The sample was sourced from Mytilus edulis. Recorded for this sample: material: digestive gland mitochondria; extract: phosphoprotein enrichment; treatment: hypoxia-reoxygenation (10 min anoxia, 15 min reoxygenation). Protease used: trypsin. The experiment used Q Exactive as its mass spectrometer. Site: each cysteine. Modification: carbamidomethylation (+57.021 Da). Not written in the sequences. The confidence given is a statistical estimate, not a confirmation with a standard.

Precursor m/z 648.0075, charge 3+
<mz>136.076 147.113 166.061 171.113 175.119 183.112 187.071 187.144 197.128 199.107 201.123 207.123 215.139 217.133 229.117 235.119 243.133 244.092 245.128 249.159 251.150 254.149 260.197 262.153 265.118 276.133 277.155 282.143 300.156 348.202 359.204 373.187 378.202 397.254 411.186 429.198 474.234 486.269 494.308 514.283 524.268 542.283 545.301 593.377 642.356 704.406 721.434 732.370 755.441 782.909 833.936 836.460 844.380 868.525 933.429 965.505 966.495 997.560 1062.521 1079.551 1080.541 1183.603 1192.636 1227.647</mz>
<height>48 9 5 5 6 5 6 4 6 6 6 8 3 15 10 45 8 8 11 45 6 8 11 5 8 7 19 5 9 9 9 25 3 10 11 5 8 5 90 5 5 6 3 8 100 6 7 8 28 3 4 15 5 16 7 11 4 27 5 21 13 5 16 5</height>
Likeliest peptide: IYTPFQLNEDQVPHIK, probability 0.99
Formula: C90H136N22O26
Matched intensity: 45%
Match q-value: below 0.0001
Source protein: Anoctamin (MEDL_52992, A0A8S3U3Q4)
Residues: 186-201
Species: Mytilus edulis
Observed mass: 1941.001 Da
Fragment ions:
- y(1), 147.113
- y(2), 260.197
- y(3), 397.254
- y(4), 494.308
- y(5), 593.377
- y(6), 721.434
- y(7), 836.460
- y(8), 965.505
- y(9), 1079.551
- y(10), 1192.636
- y(13)²⁺, 782.909
- b(2), 277.155
- b(3), 378.202
- y(6)-NH3, 704.406
- y(9)-NH3, 1062.521
- b(6)-H2O, 732.370
- a(2), 249.159
- PHI internal, 348.202
- PFQ internal, 373.187
- TPFQ internal, 474.234
- PFQL internal, 486.269
- Y immonium, 136.076